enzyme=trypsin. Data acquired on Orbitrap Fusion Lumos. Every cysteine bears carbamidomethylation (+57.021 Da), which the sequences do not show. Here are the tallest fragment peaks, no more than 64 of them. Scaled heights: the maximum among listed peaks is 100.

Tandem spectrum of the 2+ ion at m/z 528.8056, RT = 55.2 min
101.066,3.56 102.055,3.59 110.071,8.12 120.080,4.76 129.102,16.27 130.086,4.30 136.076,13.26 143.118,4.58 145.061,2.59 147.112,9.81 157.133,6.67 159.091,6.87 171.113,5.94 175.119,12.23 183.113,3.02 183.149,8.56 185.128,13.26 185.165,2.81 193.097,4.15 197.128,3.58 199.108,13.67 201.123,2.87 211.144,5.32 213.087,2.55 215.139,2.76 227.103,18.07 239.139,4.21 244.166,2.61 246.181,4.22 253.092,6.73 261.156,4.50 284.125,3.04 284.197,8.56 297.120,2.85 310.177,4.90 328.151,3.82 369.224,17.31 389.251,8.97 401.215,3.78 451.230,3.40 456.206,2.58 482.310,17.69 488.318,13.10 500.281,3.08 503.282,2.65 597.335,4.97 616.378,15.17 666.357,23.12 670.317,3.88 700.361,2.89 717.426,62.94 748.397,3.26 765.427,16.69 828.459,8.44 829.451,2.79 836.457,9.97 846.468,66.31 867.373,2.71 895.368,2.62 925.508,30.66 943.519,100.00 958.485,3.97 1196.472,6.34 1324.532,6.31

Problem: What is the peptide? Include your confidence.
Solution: LPETQVTLR (prob. 99%)

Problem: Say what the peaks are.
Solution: {"102.055": "Imm-E", "175.119": "y1", "183.113": "internal VT-H2O", "183.149": "a2", "197.128": "internal TL-H2O", "199.108": "internal PE-CO", "201.123": "internal VT", "211.144": "b2", "215.139": "internal TL", "227.103": "internal PE", "328.151": "internal PET", "389.251": "y3", "456.206": "internal PETQ", "488.318": "y4", "616.378": "y5", "717.426": "y6", "828.459": "y7-H2O", "846.468": "y7", "925.508": "y8-H2O", "943.519": "y8"}

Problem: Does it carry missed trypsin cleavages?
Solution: Zero missed sites.

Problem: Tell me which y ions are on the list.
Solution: y1, y3, y4, y5, y6, y7 and y8.

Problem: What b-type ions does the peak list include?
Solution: b2.